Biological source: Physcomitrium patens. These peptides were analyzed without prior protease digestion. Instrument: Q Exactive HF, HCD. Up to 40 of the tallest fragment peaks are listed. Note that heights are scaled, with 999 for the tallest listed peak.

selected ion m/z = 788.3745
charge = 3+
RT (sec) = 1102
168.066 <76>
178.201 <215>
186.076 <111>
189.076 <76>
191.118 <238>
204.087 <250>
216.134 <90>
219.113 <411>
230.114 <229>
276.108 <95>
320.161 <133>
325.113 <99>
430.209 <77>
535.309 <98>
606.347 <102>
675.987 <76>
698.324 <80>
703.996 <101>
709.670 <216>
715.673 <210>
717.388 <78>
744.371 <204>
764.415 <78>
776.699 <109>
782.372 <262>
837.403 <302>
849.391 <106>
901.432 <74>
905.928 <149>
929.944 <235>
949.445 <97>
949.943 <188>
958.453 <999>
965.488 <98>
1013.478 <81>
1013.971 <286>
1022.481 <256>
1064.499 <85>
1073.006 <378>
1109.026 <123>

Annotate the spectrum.
535.309 -> y5, 606.347 -> y6 +A, 764.415 -> y8 +SA, 965.488 -> y10 +SN, 744.371 -> y15 2+, 837.403 -> y17 2+ +GE, 901.432 -> y18 2+ +Q, 929.944 -> y19 2+ +G, 958.453 -> y20 2+ +G, 715.673 -> y22 3+ +TQ, 219.113 -> b2 +FA, 320.161 -> b3 +T, 1022.481 -> b21 2+, 1073.006 -> b22 2+ +T, 949.445 -> y20-H2O 2+, 949.943 -> y20-NH3 2+, 430.209 -> b4-H2O, 191.118 -> a2, 782.372 -> precursor-H2O 3+, 216.134 -> int SK, 230.114 -> int TQ

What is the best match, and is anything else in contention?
{"FATQGGQGEGSYSKSNSAASKTLS": 0.99}